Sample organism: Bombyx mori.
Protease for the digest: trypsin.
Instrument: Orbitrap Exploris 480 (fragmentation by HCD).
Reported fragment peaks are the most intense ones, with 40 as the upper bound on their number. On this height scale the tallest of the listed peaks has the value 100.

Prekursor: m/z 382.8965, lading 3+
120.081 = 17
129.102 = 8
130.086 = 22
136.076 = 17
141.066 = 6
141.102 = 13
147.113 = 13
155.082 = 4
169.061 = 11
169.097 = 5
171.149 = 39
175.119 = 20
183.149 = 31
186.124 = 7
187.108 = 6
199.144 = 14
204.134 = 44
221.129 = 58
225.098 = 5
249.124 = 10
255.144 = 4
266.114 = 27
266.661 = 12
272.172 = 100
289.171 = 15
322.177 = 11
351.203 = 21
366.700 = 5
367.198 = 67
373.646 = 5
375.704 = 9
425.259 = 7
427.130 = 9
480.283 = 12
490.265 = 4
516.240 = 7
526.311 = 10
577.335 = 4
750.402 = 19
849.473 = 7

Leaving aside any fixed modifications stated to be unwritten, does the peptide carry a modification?
No modification to report.

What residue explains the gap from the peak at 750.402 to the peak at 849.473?
Observed 99.071, residue mass 99.068, matched to valine (V).

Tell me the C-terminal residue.
The residue is arginine (R).

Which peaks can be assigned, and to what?
y1 +R 175.119
y3 +HI 425.259
y4 +T 526.311
y6 +SH 750.402
y6²⁺ 375.704
y7 +V 849.473
b2 +VV 199.144
y4-NH3²⁺ 255.144
y6-H2O²⁺ 366.700
a2 171.149

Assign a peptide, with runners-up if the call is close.
VVVVSHTHIR (confident)

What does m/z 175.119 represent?
It is y1 at m/z 175.119: the last residue (R), charge 1+.

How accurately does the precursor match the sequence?
theoretical_mz=382.8963; error=+0.6 ppm.